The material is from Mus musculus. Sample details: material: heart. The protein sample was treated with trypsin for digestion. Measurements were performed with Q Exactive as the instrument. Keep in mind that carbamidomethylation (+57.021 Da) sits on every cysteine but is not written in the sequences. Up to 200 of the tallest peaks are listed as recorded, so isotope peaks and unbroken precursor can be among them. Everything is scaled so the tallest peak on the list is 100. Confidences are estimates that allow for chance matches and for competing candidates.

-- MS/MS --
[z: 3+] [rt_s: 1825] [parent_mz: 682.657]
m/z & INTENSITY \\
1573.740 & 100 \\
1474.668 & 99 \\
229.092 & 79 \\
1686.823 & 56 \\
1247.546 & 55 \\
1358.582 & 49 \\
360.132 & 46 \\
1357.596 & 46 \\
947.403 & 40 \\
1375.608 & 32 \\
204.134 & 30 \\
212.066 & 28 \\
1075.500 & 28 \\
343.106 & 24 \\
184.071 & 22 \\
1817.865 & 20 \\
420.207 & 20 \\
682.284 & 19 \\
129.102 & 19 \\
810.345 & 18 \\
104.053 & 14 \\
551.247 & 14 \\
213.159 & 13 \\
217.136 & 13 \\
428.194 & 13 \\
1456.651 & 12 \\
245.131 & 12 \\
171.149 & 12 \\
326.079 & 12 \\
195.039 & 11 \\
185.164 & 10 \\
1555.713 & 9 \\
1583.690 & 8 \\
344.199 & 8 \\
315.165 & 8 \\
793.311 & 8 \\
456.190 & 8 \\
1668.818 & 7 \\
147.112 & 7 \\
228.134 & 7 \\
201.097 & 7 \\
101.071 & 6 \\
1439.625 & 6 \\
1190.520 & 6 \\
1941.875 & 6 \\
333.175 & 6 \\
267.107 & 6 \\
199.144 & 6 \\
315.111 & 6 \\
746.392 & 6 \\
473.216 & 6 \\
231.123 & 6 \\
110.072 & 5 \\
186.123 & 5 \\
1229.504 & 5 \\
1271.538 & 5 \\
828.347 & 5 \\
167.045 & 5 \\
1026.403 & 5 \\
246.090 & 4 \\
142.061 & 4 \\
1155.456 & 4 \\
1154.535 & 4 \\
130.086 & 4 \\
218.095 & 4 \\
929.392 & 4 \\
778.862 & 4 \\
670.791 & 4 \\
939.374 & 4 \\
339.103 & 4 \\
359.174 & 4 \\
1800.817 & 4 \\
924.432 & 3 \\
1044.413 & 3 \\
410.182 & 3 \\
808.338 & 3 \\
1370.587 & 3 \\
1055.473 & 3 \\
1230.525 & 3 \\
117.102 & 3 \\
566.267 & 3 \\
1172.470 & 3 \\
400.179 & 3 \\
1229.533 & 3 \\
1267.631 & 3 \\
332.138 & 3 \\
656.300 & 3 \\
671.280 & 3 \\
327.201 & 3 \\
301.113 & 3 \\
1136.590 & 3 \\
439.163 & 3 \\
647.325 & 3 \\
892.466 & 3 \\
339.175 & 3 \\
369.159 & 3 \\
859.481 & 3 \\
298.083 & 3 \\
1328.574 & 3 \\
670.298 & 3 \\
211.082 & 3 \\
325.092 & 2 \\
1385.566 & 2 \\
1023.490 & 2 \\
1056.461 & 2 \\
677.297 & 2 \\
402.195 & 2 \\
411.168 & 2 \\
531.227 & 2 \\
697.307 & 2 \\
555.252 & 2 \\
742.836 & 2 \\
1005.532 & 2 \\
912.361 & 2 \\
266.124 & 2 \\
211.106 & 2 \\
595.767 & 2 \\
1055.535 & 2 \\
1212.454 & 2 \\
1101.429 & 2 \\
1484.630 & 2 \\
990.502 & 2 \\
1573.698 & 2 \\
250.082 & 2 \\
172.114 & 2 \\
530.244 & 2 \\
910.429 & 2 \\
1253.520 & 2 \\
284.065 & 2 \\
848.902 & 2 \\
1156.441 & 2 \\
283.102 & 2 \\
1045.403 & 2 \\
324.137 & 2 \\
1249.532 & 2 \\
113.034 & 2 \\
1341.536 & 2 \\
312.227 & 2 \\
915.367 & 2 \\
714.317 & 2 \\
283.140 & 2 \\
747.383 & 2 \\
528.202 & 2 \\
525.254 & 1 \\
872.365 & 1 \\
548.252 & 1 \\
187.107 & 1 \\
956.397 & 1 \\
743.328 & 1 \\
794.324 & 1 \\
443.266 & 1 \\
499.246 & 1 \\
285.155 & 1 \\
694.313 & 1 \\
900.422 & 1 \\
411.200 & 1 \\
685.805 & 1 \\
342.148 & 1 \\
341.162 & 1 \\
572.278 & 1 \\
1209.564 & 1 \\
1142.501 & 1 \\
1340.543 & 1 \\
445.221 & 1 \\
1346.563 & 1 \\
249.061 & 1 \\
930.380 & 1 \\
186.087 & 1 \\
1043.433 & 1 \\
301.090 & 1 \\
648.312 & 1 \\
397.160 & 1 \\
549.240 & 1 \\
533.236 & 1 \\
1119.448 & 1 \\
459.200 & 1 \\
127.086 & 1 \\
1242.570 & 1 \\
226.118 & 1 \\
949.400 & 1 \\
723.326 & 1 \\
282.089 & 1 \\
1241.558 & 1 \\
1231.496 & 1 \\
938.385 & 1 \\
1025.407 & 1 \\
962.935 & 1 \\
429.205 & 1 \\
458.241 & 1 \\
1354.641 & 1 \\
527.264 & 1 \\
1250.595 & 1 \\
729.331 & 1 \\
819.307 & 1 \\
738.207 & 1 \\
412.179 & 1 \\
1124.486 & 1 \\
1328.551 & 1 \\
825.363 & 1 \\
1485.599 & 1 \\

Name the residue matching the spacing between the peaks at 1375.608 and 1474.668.
The spacing comes out at 99.060. That corresponds to valine (V), residue mass 99.068.

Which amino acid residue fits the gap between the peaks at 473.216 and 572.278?
It works out to 99.062, which fits valine (V) (residue mass 99.068).

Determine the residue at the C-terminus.
It is lysine (K).

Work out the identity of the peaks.
1573.740: y14
1474.668: y13
229.092: b2
1686.823: y15
1247.546: y11
1358.582: y12-17
360.132: b3
1357.596: y12-18
947.403: y8
1375.608: y12
204.134: y2
212.066: b2-17
1075.500: y9
343.106: b3-17
1817.865: y16
420.207: y4
129.102: y1-18
810.345: y7
104.053: M immonium
551.247: y5
213.159: internal IV
217.136: internal MI-28
1456.651: y13-18
245.131: internal MI
171.149: internal VV-28
185.164: internal IV-28
344.199: internal MIV
315.165: y3-18
793.311: y7-17
456.190: b4-17
1668.818: y15-18
147.112: y1
228.134: internal VQ
201.097: a2
101.071: Q immonium
1190.520: y10
333.175: y3
199.144: internal VV
473.216: b4
110.072: H immonium
186.123: y2-18
246.090: internal NM
130.086: y1-17
218.095: internal NM-28
929.392: y8-18
778.862: y14-17^2+
359.174: internal NMI
1230.525: y11-17
400.179: internal VQGD
1229.533: y11-18
332.138: a3
327.201: internal VVQ
301.113: internal QGD
211.082: b2-18
402.195: y4-18
555.252: b5-17
266.124: internal HQ
595.767: y10^2+
312.227: internal IVV
528.202: internal HQMM
525.254: internal KHQM
187.107: y2-17
443.266: internal MIVV
285.155: internal VQG
900.422: y16-18^2+
572.278: b5
445.221: a4
930.380: y8-17
186.087: internal QG
397.160: y7-17^2+
533.236: y5-18
429.205: internal QGDK
458.241: internal NMIV
729.331: y13-17^2+

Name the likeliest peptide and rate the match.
{"NNMIVVQGDKHQMMSEGK": "99%"}

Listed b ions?
b2, b3, b4 and b5.

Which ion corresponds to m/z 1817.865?
That's y16 at m/z 1817.865, in other words the last 16 residues (MIVVQGDKHQMMSEGK), charge 1+.

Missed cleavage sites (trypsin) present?
1, namely after K10.

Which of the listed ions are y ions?
y1, y2, y3, y4, y5, y7, y8, y9, y10, y11, y12, y13, y14, y15 and y16.